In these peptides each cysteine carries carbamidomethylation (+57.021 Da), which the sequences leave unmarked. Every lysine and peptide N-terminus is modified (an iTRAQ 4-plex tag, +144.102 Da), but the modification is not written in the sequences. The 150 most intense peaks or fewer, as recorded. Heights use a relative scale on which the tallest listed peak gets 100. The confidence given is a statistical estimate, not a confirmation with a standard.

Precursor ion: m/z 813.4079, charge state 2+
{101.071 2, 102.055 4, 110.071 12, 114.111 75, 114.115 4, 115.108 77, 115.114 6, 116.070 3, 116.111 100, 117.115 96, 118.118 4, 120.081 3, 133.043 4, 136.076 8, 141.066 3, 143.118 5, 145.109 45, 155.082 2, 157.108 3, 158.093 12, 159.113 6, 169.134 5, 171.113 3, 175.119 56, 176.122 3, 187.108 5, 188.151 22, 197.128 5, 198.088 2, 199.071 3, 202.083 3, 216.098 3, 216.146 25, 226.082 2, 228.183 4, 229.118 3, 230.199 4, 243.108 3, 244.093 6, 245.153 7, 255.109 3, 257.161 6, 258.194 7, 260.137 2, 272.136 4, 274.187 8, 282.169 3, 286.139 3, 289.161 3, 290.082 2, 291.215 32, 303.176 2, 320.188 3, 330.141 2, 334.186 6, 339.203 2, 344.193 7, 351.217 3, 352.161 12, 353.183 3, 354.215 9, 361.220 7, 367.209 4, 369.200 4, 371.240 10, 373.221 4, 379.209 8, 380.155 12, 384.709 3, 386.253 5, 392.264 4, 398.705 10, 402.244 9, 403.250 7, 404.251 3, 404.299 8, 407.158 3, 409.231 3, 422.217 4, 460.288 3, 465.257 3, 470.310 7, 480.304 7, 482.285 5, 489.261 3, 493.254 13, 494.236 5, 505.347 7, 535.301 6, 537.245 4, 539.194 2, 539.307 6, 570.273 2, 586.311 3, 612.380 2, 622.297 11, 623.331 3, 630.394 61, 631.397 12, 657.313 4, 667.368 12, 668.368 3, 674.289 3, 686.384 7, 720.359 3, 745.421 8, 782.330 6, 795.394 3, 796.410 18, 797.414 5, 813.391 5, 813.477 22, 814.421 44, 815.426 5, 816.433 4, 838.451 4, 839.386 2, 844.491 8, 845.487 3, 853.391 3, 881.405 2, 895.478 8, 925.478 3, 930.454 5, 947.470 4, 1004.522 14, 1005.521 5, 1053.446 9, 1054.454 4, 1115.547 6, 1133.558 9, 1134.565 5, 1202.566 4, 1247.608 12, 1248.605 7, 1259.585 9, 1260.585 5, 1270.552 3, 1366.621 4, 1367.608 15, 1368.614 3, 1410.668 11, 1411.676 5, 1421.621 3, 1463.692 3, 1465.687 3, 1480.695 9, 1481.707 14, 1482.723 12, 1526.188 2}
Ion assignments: 175.12: y1; 274.19: y2; 361.22: y3; 460.29: y4; 630.39: y6; 745.42: y7; 844.49: y8; 1004.52: y9; 1133.56: y10; 1247.61: y11; 1410.67: y12; 216.15: b1; 379.21: b2; 493.25: b3; 622.30: b4; 782.33: b5; 1053.45: b8; 157.11: y1-H2O; 158.09: y1-NH3; 257.16: y2-NH3; 344.19: y3-NH3; 612.38: y6-H2O; 1115.55: y10-H2O; 188.15: a1; 351.22: a2; 465.26: a3; 143.12: int(GL-CO); 159.11: int(VS-CO); 171.11: int(GL); 187.11: int(VS); 216.10: int(NE-CO); 226.08: int(NE-H2O); 244.09: int(NE); 286.14: int(N(deam)GL); 290.08: int(EC); 407.16: int(YNE); 102.06: immonium E; 133.04: immonium C(cam); 136.08: immonium Y; 145.11: intact tag; 114.11: tag reporter; 114.12: tag reporter; 115.11: tag reporter; 115.11: tag reporter; 116.11: tag reporter; 117.12: tag reporter; 118.12: tag reporter isotope; 176.12: y1 isotope; 631.40: y6 isotope; 845.49: y8 isotope; 1005.52: y9 isotope; 1054.45: b8 isotope; 1134.57: y10 isotope; 1248.61: y11 isotope; 1411.68: y12 isotope
First choice: AYNECVN(deam)GLVSVR [0.99]
Modified residues: deamidation on N7
Chemical formula: C66[13C]3H112N19[15N]O23S
Bonds covered: 12 of 12
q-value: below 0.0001
From protein: Indoleamine 2,3-dioxygenase 1 (Ido1, P28776)
Location: 335-347
Observed mass: 1624.801 Da
Residues the ladder does not order: none

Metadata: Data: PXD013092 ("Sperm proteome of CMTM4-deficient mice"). The sample is from Mus musculus. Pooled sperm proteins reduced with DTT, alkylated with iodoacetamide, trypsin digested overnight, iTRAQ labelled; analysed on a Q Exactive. Experimental condition: material: sperm; itraq mix: Cmtm4 knockout and wild type. Digestion was done with trypsin. Measured on Q Exactive.